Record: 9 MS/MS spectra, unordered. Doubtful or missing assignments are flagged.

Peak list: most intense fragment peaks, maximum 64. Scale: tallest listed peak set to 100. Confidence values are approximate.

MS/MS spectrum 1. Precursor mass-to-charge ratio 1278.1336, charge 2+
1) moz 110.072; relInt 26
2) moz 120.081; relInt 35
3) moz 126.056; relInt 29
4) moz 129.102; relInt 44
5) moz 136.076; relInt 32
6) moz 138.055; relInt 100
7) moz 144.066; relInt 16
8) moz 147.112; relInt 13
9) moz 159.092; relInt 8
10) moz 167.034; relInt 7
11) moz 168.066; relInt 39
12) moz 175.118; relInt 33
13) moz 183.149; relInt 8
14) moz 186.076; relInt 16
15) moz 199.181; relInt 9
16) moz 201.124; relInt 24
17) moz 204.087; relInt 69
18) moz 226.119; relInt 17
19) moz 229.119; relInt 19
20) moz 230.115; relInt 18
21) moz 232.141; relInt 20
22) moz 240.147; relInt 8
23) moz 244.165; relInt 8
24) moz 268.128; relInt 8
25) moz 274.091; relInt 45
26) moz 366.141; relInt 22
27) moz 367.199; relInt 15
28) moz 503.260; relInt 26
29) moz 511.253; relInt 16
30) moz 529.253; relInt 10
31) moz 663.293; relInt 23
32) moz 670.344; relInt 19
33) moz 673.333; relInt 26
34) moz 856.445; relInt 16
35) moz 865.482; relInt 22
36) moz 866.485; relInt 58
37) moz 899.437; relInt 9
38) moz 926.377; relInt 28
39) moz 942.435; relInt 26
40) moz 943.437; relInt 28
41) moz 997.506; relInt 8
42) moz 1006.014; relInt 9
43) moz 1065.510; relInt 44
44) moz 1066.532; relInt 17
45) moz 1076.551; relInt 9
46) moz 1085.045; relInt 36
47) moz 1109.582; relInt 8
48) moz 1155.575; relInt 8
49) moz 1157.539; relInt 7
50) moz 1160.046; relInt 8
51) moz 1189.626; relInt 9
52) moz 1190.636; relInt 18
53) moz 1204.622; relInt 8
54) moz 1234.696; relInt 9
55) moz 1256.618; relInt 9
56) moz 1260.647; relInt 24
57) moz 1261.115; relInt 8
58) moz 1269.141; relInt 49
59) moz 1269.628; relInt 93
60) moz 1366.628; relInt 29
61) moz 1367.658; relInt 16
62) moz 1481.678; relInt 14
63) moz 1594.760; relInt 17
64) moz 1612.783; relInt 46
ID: EVGTPH(cam)GIILDSVDAAFIC(cam)PGSSR
Probability: 0.35
Annotated peaks:
immonium H	110.072
immonium F	120.081
y1+	175.118
a2+	201.124
b2+	229.119
b3-H2O+	268.128
y5+	503.260
y6+	663.293
y10+	1065.510
b20-H2O++	1066.532
y20++	1085.045
y22-NH3++	1155.575
b11+	1189.626
y23-H2O++	1204.622
p-H2O++	1269.141
p-NH3++	1269.628
y14+	1481.678
y15+	1594.760

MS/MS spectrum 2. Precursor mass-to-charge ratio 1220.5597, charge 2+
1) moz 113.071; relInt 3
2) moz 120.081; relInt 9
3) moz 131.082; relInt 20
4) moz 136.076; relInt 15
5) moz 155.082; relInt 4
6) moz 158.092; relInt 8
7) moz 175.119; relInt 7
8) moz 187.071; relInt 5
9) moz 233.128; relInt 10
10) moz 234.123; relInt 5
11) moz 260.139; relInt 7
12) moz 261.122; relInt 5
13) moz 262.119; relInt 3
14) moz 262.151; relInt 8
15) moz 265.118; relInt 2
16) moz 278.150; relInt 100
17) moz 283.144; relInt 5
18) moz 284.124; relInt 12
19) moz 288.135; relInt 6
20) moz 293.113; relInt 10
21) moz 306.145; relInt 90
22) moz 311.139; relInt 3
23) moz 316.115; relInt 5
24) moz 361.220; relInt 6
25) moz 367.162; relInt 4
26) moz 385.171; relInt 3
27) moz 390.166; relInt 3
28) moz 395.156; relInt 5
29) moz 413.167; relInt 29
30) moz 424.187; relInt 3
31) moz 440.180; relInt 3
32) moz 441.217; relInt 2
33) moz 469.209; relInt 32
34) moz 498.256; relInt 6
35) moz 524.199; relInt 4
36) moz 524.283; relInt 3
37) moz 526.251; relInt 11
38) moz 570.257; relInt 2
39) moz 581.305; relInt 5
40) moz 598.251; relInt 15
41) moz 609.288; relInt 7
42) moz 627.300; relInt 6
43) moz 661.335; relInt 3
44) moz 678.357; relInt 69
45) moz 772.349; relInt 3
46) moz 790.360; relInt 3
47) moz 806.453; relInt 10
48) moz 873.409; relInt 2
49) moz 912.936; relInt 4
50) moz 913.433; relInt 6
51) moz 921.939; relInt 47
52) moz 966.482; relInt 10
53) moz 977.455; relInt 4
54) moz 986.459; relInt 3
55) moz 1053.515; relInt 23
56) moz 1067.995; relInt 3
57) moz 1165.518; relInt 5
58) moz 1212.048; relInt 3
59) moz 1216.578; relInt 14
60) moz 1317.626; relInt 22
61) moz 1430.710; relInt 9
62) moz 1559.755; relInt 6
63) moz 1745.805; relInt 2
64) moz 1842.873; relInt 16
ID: (cam)-TFYEPGEEITYSC(cam)KPGYVSR
Probability: 0.70
Annotated peaks:
immonium F	120.081
a1+	131.082
immonium Y	136.076
int. PG	155.082
y1-NH3+	158.092
y1+	175.119
int. GE	187.071
y2+	262.151
int. TY	265.118
a2+	278.150
int. FY-CO	283.144
int. EPG	284.124
b2-H2O+	288.135
int. YE	293.113
b2+	306.145
int. FY	311.139
int. GEE	316.115
y3+	361.220
int. YEP	390.166
int. EPGE	413.167
int. FYE	440.180
a3+	441.217
b3+	469.209
y4+	524.283
int. PGEEI	526.251
a4+	570.257
y5+	581.305
b4+	598.251
int. PGEEIT	627.300
y6-NH3+	661.335
y6+	678.357
y7+	806.453
y15++	873.409
y16-H2O++	912.936
y16-NH3++	913.433
y16++	921.939
y8+	966.482
y17-H2O++	977.455
y17++	986.459
y9+	1053.515
y18++	1067.995
p-NH3++	1212.048
y10+	1216.578
y11+	1317.626
y12+	1430.710
y13+	1559.755
y15+	1745.805
y16+	1842.873

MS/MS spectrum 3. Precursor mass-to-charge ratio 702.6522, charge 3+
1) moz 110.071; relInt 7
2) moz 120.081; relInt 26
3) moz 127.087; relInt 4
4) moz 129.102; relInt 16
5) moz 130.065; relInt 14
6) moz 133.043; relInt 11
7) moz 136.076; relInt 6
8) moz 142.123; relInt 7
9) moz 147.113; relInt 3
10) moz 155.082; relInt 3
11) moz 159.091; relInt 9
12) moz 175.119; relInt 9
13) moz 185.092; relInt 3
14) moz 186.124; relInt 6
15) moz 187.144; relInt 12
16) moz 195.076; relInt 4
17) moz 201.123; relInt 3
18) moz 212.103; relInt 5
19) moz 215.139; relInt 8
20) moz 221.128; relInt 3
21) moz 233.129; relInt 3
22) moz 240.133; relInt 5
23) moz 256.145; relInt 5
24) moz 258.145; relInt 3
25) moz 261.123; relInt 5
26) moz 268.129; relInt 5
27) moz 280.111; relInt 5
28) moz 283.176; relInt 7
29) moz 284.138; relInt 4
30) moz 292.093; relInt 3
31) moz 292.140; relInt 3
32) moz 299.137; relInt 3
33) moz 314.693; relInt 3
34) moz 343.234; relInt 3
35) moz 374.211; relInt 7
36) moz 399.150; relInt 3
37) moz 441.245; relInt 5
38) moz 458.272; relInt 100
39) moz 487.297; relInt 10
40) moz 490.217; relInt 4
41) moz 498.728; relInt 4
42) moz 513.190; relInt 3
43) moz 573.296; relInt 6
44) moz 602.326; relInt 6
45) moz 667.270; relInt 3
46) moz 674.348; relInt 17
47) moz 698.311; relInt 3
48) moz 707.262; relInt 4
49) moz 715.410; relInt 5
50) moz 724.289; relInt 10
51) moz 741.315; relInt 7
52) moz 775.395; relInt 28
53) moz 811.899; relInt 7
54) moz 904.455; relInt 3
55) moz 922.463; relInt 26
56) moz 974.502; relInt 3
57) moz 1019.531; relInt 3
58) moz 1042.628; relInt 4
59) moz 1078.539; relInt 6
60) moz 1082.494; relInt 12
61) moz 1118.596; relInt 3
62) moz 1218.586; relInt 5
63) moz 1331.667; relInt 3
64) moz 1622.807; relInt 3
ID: NPDADK(carb)GPWC(cam)FTTDPSVR
Probability: 0.90
Intensity explained: 60%
Backbone bonds with an ion: 10 of 17
Order not shown by the fragments: N1-P2, D3-D5, K6-G7, P8-W9, P15-V17
Annotated peaks:
immonium F	120.081
int. GP-CO	127.087
immonium C(cam)	133.043
int. GP	155.082
immonium W	159.091
y1+	175.119
int. PS	185.092
b2-NH3+	195.076
b2+	212.103
y4-NH3++	221.128
int. PW-CO	256.145
int. PW	284.138
a3+	299.137
int. PDAD	399.150
y4-NH3+	441.245
y4+	458.272
b5+	513.190
y5+	573.296
b6-NH3+	667.270
y6+	674.348
b7-NH3+	724.289
b7+	741.315
y7+	775.395
y8-H2O+	904.455
y8+	922.463
y9+	1082.494

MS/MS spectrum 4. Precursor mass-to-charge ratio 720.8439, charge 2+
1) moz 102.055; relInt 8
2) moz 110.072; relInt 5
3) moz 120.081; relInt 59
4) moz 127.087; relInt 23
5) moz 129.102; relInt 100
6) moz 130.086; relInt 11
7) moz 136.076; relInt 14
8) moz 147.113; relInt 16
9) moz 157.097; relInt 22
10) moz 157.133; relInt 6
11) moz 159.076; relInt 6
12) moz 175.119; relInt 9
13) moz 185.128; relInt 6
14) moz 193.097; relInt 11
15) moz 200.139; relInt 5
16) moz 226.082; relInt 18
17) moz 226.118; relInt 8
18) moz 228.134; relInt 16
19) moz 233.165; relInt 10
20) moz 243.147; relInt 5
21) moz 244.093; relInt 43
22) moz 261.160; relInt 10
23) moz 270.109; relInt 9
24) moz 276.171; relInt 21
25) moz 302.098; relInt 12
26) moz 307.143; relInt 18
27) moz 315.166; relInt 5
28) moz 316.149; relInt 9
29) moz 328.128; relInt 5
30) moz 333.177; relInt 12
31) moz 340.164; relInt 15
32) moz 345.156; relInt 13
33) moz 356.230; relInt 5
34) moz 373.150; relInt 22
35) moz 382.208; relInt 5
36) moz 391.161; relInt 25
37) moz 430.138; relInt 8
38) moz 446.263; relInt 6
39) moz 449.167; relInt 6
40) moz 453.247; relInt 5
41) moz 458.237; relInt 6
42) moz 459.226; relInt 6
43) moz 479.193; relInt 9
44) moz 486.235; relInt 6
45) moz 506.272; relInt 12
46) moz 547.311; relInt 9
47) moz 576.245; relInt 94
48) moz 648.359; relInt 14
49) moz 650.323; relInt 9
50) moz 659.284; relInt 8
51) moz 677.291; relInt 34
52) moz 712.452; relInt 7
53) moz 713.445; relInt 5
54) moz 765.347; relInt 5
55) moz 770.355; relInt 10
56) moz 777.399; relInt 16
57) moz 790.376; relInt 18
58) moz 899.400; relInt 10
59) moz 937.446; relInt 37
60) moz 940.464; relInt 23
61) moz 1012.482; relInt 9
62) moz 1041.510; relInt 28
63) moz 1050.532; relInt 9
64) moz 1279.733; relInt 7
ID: ENFLFLTPD(cam)C(cam)K
Probability: 0.90
Intensity explained: 57%
Backbone bonds with an ion: 9 of 10
Order not shown by the fragments: E1-N2
Annotated peaks:
a1+	102.055
immonium F	120.081
y1-H2O+	129.102
y1-NH3+	130.086
y1+	147.113
b2-H2O+	226.082
int. FL-CO	233.165
b2+	244.093
int. FL	261.160
int. PD(cam)	270.109
y2+	307.143
b3-H2O+	373.150
b3+	391.161
int. PD(cam)C(cam)	430.138
y3+	479.193
b4-H2O+	486.235
y4+	576.245
y5-H2O+	659.284
y5+	677.291
y6+	790.376
y7+	937.446
y8+	1050.532

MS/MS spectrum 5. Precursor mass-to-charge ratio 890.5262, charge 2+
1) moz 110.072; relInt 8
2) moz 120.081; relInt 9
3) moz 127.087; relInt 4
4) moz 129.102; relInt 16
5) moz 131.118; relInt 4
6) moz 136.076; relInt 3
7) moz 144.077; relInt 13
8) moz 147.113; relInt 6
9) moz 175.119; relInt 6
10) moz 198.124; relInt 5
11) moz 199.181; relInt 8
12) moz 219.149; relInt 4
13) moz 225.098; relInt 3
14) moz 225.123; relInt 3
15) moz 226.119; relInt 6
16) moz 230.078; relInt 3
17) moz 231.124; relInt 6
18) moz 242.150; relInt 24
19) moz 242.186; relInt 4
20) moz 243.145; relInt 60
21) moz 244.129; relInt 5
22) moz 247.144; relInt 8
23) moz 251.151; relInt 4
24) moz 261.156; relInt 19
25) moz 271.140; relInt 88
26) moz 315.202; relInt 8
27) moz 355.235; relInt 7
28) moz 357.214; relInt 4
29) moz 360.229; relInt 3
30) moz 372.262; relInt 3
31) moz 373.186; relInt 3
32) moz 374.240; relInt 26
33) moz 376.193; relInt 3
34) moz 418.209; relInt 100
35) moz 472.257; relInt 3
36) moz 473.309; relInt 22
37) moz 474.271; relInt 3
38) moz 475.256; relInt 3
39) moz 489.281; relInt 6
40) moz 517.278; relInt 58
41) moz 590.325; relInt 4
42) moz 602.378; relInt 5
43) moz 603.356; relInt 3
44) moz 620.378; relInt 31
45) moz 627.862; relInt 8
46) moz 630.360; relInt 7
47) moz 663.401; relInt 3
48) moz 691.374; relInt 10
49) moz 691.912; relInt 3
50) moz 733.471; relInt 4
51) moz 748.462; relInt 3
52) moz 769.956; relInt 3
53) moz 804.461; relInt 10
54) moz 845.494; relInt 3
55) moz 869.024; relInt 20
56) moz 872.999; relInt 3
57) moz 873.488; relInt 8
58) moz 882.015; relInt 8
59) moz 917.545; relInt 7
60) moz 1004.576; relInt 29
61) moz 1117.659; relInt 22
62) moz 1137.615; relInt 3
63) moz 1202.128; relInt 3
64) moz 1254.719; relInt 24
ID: LQLK(carb)HLSLLTTLSNR
Probability: 0.85
Intensity explained: 24%
Backbone bonds with an ion: 12 of 14
Order not shown by the fragments: L1-Q2, S13-N14
Annotated peaks:
immonium H	110.072
y1+	175.119
b2-NH3+	225.123
b2+	242.150
b3+	355.235
y3+	376.193
y4-NH3+	472.257
y4+	489.281
y5+	590.325
y11++	627.862
b5+	663.401
y6+	691.374
y13++	769.956
y7+	804.461
b7-H2O+	845.494
p-NH3++	882.015
y8+	917.545
y9+	1004.576
y10+	1117.659
y11+	1254.719

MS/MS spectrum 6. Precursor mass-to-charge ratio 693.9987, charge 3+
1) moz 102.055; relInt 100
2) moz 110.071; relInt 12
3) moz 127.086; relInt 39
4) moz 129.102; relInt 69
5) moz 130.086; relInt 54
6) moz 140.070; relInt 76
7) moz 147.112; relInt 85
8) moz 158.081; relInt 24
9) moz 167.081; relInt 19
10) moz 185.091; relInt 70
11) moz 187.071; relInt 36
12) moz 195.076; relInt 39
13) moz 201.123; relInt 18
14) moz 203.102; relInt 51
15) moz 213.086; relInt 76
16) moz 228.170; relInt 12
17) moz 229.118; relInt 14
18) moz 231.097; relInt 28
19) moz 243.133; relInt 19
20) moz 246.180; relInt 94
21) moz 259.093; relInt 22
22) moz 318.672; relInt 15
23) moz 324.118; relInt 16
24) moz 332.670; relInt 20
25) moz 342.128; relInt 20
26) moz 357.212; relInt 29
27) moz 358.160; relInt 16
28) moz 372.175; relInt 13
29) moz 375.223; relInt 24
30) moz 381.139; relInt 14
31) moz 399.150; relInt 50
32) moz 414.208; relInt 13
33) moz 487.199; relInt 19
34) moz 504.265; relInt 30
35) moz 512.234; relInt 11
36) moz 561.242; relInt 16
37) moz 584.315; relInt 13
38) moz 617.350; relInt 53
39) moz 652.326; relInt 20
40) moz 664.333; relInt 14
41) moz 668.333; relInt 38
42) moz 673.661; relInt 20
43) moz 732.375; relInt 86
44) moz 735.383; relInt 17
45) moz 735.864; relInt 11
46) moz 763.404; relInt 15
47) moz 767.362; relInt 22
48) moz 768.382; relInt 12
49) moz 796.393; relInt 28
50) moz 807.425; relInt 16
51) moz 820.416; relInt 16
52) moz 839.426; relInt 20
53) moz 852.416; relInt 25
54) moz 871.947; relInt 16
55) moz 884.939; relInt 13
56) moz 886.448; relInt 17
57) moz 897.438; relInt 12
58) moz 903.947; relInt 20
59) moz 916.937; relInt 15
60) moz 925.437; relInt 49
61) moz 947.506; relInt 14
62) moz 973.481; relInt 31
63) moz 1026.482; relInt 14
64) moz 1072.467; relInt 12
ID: unknown

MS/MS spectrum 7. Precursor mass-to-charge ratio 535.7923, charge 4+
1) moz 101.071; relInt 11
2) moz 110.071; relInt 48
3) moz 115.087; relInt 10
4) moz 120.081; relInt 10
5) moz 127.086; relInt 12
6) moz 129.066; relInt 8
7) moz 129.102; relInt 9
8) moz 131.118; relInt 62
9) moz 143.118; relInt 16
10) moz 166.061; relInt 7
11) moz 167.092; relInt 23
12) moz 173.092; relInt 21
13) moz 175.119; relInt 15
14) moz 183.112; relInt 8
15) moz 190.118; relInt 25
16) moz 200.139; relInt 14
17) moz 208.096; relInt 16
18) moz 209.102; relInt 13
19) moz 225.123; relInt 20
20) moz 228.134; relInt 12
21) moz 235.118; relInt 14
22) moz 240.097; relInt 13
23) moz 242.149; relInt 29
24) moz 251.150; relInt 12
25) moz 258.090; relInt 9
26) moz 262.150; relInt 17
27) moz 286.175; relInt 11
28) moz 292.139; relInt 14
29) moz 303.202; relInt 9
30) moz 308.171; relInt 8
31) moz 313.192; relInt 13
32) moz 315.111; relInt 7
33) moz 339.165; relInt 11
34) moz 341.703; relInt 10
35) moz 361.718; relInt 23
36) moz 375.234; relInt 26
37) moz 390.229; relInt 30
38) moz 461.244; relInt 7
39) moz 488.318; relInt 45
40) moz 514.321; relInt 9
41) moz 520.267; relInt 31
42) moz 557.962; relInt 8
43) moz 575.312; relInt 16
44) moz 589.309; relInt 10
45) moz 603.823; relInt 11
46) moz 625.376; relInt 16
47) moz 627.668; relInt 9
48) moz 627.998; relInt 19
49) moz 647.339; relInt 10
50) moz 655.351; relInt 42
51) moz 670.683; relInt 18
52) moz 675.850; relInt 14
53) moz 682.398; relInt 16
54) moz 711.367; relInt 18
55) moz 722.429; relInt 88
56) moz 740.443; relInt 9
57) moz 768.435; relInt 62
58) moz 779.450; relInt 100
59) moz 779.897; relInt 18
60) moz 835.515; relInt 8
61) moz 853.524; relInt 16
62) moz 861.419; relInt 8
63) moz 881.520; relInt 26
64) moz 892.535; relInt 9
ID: LQQVLHAGSGPC(cam)LPH(cam)LLSR
Probability: 0.70
Annotated peaks:
immonium Q	101.071
immonium H	110.071
int. AG	129.066
y1+	175.119
int. QV-CO	200.139
int. HA	209.102
b2-NH3+	225.123
int. QV	228.134
b2+	242.149
int. LH	251.150
int. PC(cam)	258.090
y2+	262.150
int. PH(cam)	292.139
int. H(cam)L	308.171
int. GPC(cam)	315.111
y5++	341.703
y3+	375.234
y6++	390.229
y4+	488.318
y14+++	520.267
y15+++	557.962
y9++	575.312
b16+++	589.309
y10++	603.823
y11++	647.339
y12++	675.850
y5+	682.398
y13++	711.367
y6+	779.450
y14++	779.897
y7+	892.535

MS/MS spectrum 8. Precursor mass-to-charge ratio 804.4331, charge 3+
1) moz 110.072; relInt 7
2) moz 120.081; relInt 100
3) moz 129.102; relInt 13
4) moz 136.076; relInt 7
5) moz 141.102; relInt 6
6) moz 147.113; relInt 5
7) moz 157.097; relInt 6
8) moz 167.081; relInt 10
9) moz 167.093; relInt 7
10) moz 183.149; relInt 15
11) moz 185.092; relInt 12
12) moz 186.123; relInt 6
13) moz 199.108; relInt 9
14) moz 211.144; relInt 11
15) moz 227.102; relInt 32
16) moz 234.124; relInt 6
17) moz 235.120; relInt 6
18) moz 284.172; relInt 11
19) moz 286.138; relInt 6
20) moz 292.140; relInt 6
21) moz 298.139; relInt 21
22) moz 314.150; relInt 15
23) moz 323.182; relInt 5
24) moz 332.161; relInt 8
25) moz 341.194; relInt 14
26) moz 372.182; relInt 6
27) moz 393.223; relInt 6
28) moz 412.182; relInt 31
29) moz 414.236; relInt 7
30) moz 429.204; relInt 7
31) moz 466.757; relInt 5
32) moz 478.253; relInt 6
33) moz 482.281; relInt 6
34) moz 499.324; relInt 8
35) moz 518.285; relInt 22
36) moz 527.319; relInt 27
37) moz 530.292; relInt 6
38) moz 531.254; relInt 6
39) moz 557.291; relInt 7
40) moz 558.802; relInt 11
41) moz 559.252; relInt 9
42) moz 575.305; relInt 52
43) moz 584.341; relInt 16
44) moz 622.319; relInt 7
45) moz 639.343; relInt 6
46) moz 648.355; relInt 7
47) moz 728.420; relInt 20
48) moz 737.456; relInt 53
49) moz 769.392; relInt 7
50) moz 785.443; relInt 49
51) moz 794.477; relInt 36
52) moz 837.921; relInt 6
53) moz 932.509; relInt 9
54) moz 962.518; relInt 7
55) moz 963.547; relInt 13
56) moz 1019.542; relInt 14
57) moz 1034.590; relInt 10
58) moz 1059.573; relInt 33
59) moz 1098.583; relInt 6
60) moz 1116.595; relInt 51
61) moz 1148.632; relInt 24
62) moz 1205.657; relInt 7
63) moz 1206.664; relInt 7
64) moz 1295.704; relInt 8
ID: KGEVLPLPEANFPSFPLPHH(cam)K
Probability: 0.70
Annotated peaks:
immonium H	110.072
immonium F	120.081
y1-H2O+	129.102
y1+	147.113
int. PS-CO	157.097
int. PS-H2O	167.081
int. LP-CO	183.149
int. PS	185.092
b2+	186.123
b4-NH3++	199.108
int. LP	211.144
int. PE	227.102
int. PH	235.120
int. GEV	286.138
b3-NH3+	298.139
int. FPS-H2O	314.150
y2-H2O+	323.182
int. FPS	332.161
y2+	341.194
y6++	393.223
int. PEAN	412.182
b4+	414.236
y7++	466.757
y3+	478.253
b9++	482.281
a5+	499.324
b5+	527.319
y4-H2O+	557.291
y9++	558.802
int. PEANF	559.252
y4+	575.305
int. PLPEAN	622.319
b12-H2O++	639.343
b12++	648.355
b7+	737.456
y6+	785.443
y14++	837.921
y7+	932.509
b9+	963.547
y8+	1019.542
b10+	1034.590
y9-H2O+	1098.583
y9+	1116.595
b11+	1148.632
b12+	1295.704

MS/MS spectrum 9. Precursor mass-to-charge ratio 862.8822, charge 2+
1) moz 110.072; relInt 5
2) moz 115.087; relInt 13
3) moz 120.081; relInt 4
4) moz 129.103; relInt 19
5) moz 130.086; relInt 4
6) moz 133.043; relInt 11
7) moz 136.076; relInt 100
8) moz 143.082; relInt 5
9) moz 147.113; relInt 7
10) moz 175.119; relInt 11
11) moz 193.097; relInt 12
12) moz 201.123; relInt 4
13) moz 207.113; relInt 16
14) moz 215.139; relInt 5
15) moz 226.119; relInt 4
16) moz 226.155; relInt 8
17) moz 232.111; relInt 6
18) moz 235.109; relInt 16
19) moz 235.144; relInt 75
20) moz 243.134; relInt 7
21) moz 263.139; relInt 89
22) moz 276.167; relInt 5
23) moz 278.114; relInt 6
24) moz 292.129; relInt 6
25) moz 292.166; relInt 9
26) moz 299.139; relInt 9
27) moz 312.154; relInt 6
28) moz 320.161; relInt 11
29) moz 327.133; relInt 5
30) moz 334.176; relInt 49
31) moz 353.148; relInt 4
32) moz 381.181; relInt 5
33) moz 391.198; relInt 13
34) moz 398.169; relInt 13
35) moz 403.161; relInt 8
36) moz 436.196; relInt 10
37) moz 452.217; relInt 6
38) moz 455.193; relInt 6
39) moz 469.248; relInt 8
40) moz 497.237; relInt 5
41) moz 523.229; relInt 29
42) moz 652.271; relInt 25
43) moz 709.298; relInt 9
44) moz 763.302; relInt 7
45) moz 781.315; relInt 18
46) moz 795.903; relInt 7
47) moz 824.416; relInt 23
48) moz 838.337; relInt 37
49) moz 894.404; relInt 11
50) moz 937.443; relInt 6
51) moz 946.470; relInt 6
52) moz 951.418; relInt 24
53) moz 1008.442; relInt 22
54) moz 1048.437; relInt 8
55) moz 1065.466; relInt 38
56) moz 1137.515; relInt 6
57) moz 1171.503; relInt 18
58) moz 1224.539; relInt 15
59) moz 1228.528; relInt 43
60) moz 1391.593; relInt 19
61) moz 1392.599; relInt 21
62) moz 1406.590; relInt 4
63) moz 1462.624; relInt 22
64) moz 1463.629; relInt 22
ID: VYAYYNLE(cam)ESC(cam)TR
Probability: 0.60
Close rivals: VYAYYNLEE(cam)SC(cam)TR [0.10]
Annotated peaks under the best match:
immonium C(cam)	133.043
immonium Y	136.076
y1+	175.119
int. YA-CO	207.113
int. YA	235.109
a2+	235.144
b2+	263.139
y2+	276.167
int. YN	278.114
int. YY-CO	299.139
int. YY	327.133
b3+	334.176
int. YNL	391.198
int. YAY	398.169
y3+	436.196
a4+	469.248
b4+	497.237
y4+	523.229
y5+	652.271
y6+	838.337
y7+	951.418
y8-NH3+	1048.437
y8+	1065.466
y9+	1228.528
y10+	1391.593
y10+ 13C	1392.599
y11+	1462.624
y11+ 13C	1463.629

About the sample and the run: Organism of origin: Homo sapiens. Interaction partners of Annexin A2 (ANXA2) were sought in meningioma brain tumor tissue by immunoprecipitation with an ANXA2-specific antibody followed by LC-MS/MS. This belongs to a larger proteomics study of meningioma grades versus non-tumor controls. Experimental condition: material: brain tumor tissue lysate; treatment: immunoprecipitation with anti-ANXA2 antibody; extract: ANXA2 immunoprecipitate, SDS-PAGE separated. Digestion: trypsin. Spectra were recorded on Q Exactive using HCD fragmentation.